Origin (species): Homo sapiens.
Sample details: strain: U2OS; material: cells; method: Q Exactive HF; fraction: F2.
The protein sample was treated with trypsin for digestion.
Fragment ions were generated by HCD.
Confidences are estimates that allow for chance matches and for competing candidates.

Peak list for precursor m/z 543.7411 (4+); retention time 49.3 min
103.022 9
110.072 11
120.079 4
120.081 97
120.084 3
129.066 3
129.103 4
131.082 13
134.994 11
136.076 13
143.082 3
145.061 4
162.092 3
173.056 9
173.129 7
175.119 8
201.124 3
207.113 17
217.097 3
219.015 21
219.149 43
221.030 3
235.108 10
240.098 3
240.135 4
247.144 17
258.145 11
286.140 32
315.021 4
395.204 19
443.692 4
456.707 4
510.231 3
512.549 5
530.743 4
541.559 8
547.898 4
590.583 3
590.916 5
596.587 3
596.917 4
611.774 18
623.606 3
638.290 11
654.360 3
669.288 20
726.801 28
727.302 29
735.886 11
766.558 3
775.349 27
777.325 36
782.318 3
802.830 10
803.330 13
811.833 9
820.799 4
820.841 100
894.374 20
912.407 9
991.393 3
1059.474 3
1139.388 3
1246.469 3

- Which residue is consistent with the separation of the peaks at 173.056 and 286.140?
  Delta = 113.084; match: leucine or isoleucine (L/I) (residue mass 113.084).

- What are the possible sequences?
  DGIVFSTDDYFHHQDGYR
Est. probability: 0.99

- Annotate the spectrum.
  175.12 is y1, 395.20 is y3, 510.23 is y4, 638.29 is y5, 775.35 is y6, 912.41 is y7, 456.71 is y7^2, 1059.47 is y8, 611.77 is y9^2, 669.29 is y10^2, 726.80 is y11^2, 777.33 is y12^2, 820.84 is y13^2, 894.37 is y14^2, 596.59 is y14^3, 173.06 is b2, 286.14 is b3, 811.83 is y13-18^2, 145.06 is a2, 258.15 is a3, 207.11 is internal-FS-28, 217.10 is internal-FS-18, 219.15 is internal-VF-28, 235.11 is internal-FS, 247.14 is internal-VF, 110.07 is immonium H, 120.08 is immonium F, 136.08 is immonium Y, 596.92 is y14^3+i, 727.30 is y11^2+i

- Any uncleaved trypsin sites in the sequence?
  The peptide contains none.

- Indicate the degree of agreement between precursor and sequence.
  Calculated m/z 543.7409 implies an error of +0.4 ppm.

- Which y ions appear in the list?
  y1, y3, y4, y5, y6, y7, y8, y9, y10, y11, y12, y13 and y14.